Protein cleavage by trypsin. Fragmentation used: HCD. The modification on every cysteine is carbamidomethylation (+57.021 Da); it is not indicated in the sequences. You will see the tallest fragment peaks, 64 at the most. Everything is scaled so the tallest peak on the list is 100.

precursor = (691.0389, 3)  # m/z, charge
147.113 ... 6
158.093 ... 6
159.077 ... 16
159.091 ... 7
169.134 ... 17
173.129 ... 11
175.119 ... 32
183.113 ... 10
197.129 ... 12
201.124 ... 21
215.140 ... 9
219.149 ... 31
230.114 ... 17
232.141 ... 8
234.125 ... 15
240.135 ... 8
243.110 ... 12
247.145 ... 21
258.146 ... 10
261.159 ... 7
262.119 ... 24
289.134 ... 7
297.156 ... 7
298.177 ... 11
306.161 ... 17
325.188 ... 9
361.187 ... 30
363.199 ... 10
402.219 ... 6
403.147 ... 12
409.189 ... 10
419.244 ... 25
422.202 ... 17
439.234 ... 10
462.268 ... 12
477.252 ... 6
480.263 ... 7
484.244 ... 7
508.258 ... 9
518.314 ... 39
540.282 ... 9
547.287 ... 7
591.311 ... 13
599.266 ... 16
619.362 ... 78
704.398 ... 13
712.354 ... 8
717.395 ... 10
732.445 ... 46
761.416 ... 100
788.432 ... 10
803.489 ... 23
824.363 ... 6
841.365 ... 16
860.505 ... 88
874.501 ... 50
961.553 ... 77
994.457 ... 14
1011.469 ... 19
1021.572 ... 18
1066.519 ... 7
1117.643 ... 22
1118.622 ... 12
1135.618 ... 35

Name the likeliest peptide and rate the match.
1. AGNPVTADDIGVTGALTVLMR	highly likely

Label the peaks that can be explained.
ion	m/z
y1-NH3	158.09
int(TG)	159.08
int(PV-CO)	169.13
int(VT-CO)	173.13
y1	175.12
int(VT-H2O)	183.11
int(PV)	197.13
int(VT)	201.12
int(LT)	215.14
int(TGA)	230.11
int(GVT-H2O)	240.14
b3	243.11
int(GVT)	258.15
y2-NH3	289.13
int(PVT)	298.18
y2	306.16
y3-NH3	402.22
int(TADD)	403.15
y3	419.24
b5-NH3	422.20
b5	439.23
int(PVTAD)	484.24
y4	518.31
b6	540.28
int(PVTADD)	599.27
y5	619.36
y6	732.45
y7	803.49
b9	841.37
y8	860.51
y9	961.55
b11-NH3	994.46
b11	1011.47
y11	1117.64
Likely also present: VFNFLGLEVSTR [z=2] - b2 247.15, b3 361.19, y3 363.20, y4 462.27, b4 508.26, y5 591.31, y6 704.40, y7 761.42, y8 874.50, y9 1021.57, y10 1135.62